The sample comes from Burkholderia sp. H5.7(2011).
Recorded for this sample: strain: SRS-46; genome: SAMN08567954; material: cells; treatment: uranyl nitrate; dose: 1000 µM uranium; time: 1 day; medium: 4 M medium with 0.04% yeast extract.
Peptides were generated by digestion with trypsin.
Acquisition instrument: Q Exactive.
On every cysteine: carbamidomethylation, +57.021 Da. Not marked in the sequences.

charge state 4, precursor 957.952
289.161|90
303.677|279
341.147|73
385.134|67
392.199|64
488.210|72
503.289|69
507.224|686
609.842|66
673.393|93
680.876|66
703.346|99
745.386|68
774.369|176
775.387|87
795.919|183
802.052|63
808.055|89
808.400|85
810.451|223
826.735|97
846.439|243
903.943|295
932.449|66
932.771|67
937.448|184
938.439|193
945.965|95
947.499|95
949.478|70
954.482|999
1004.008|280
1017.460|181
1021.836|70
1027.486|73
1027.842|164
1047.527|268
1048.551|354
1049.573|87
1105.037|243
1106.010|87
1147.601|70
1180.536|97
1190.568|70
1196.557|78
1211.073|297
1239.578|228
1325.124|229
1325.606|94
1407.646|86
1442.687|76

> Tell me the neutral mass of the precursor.
A neutral mass of 3827.779 Da follows from (m/z − 1.00728) × 4.

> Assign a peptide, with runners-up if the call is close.
DQPFFDPVAYGNGPDDSVTDTTEAAAVTHHAVTIGGR (near certain, 99%)

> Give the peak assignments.
289.161 -> y3; 341.147 -> b3; 385.134 -> int GPDD; 488.210 -> b4; 503.289 -> y5; 507.224 -> int PFFD; 609.842 -> y12(2+); 673.393 -> y7; 680.876 -> y14(2+); 745.386 -> y15(2+); 775.387 -> y23(3+); 795.919 -> y16(2+); 810.451 -> y8; 826.735 -> y25(3+); 846.439 -> y17(2+); 903.943 -> y18(2+); 945.965 -> y19-17(2+); 947.499 -> y9; 954.482 -> y19(2+); 1004.008 -> y20(2+); 1017.460 -> b9; 1047.527 -> y21(2+); 1048.551 -> y10; 1105.037 -> y22(2+); 1180.536 -> b10; 1211.073 -> y24(2+); 1239.578 -> y25(2+); 1325.124 -> y27(2+)

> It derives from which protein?
Peptidase S1 (BGV66_17875, A0ABD6Q1T4, Burkholderia ubonensis), residues 38 to 74; it is shared, with other genes numbering 8.

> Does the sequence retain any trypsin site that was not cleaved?
No missed sites.